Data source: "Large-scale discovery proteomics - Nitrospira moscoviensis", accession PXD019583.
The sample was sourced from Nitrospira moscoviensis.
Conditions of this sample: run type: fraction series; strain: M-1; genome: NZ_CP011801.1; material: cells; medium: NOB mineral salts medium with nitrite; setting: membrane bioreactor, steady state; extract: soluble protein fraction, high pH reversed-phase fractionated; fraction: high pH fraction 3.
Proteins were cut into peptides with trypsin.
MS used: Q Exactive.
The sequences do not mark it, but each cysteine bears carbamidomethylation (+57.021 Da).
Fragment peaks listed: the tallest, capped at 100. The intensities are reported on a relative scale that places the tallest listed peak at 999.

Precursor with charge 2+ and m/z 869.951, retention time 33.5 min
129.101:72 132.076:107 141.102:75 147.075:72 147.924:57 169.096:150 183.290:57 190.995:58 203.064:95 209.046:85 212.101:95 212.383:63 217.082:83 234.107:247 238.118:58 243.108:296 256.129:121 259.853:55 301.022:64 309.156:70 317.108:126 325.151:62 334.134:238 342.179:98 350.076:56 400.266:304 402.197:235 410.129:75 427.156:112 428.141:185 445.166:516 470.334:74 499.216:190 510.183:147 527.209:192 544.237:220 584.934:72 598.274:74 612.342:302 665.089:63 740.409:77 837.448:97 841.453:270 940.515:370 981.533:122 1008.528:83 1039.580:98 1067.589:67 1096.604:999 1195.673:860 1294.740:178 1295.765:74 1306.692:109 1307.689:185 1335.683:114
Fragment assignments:
y1-H2O	129.101
b2	203.064
int. NQ	243.108
b3	317.108
y3	400.266
b4-H2O	427.156
b4-NH3	428.141
b4	445.166
b5-NH3	527.209
b5	544.237
y5	612.342
y6	740.409
y7	841.453
y8	940.515
y9	1039.580
y10	1096.604
y11	1195.673
y12	1294.740
Rank 1: SDNQVVGVVTQPDRPK
How sure: near certain
Not ruled out: none
Matched intensity: 58%
Cleavages seen: 11 of 15
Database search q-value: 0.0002
Source protein: Methionyl-tRNA formyltransferase (fmt, A0A0K2G7B3)
Species: Nitrospira moscoviensis